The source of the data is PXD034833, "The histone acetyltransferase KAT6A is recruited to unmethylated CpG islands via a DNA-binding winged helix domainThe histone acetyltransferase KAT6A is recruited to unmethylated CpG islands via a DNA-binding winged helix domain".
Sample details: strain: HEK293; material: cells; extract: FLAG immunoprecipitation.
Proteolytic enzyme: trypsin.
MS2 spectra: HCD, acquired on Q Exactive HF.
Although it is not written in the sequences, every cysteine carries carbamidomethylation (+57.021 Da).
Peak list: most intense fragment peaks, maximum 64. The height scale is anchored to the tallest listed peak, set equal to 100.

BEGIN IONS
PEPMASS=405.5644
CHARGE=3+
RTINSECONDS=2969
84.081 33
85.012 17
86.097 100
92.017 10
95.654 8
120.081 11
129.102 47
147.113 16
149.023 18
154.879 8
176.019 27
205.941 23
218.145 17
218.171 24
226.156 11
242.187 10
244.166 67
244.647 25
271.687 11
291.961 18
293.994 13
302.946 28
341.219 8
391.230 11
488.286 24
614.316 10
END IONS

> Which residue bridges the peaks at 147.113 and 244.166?
Difference 97.053, in line with proline (P) (residue mass 97.053).

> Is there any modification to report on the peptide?
No, there is none to report.

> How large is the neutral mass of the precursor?
1213.671 Da, calculated as (m/z − 1.00728) × 3.

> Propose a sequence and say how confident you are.
LKEGEGLPFPK, probability 0.99

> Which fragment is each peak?
147.113 (y1), 244.166 (y2), 391.230 (y3), 488.286 (y4), 244.647 (y4++), 242.187 (b2), 614.316 (b6), 129.102 (y1-H2O), 226.156 (y2-H2O), 84.081 (Imm-K-NH3), 86.097 (Imm-L/I), 120.081 (Imm-F)

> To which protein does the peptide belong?
DBF4-type zinc finger-containing protein 2 (ZDBF2, Q9HCK1), residues 2019 to 2029.